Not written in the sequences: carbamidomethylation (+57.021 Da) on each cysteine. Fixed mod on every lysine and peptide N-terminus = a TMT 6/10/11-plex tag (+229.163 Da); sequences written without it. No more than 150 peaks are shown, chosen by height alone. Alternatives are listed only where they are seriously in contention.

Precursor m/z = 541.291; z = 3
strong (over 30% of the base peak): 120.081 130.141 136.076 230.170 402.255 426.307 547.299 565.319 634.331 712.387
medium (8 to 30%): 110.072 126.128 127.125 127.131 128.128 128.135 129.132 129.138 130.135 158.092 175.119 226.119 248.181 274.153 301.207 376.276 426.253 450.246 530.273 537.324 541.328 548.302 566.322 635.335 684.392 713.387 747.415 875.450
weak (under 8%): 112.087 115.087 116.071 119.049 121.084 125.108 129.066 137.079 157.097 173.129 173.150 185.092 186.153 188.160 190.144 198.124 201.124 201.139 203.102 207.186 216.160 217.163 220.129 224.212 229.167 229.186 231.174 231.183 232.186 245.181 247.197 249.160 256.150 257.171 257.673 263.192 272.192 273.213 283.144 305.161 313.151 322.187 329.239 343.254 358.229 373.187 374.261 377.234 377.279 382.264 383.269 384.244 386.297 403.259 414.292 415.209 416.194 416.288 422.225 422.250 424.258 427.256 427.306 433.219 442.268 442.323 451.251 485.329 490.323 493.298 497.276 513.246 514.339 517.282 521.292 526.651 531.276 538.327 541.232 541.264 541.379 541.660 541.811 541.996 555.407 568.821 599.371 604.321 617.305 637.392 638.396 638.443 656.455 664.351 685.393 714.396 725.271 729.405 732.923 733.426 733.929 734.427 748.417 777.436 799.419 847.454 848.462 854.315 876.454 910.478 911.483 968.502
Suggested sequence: ATYFYLSPQFR (prob. 0.99)
PTMs: only the fixed ones
Calculated monoisotopic mass: 1620.8503 Da
Share of listed intensity explained: 71%
From protein: FHA domain containing protein (Synpcc7942_0565, Q31QS2)
Residues: 188-198
Neutral mass: 1620.851 Da
Ion assignments: {"112.087": "imm(R-NH3)", "120.081": "imm(F)", "121.084": "imm(F) isotope", "126.128": "tag reporter", "127.125": "tag reporter", "127.131": "tag reporter", "128.128": "tag reporter", "128.135": "tag reporter", "129.132": "tag reporter", "129.138": "tag reporter", "130.135": "tag reporter", "130.141": "tag reporter", "136.076": "imm(Y)", "137.079": "imm(Y) isotope", "157.097": "int. SP-CO", "158.092": "y1-NH3", "173.129": "int. LS-CO", "175.119": "y1", "185.092": "int. SP", "198.124": "int. PQ-CO", "201.124": "int. LS", "226.119": "int. PQ", "230.170": "whole tag", "231.174": "whole tag isotope", "273.213": "a1", "274.153": "y4++", "301.207": "b1", "305.161": "y2-NH3", "313.151": "int. SPQ", "322.187": "y2", "373.187": "int. PQF", "374.261": "a2", "384.244": "b2-H2O", "402.255": "b2", "403.259": "b2 isotope", "433.219": "y3-NH3", "450.246": "y3", "451.251": "y3 isotope", "530.273": "y4-NH3", "531.276": "y4-NH3 isotope", "537.324": "a3", "538.327": "a3 isotope", "547.299": "y4", "548.302": "y4 isotope", "565.319": "b3", "566.322": "b3 isotope", "617.305": "y5-NH3", "634.331": "y5", "635.335": "y5 isotope", "684.392": "a4", "685.393": "a4 isotope", "712.387": "b4", "713.387": "b4 isotope", "714.396": "b4 2nd isotope", "729.405": "y6-H2O", "747.415": "y6", "748.417": "y6 isotope", "847.454": "a5", "848.462": "a5 isotope", "875.450": "b5", "876.454": "b5 isotope", "910.478": "y7", "911.483": "y7 isotope"}

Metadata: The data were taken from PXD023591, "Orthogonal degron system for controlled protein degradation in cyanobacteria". Organism: Synechococcus elongatus PCC 7942 = FACHB-805. Conditions of this sample: strain: PCC 7942; method: TMT labelling, nanoLC-MS/MS Q Exactive HF-X, HCD DDA; mixed conditions: uninduced, 2 h induced, 4 h induced degron system (3 replicates each). The digestion used trypsin.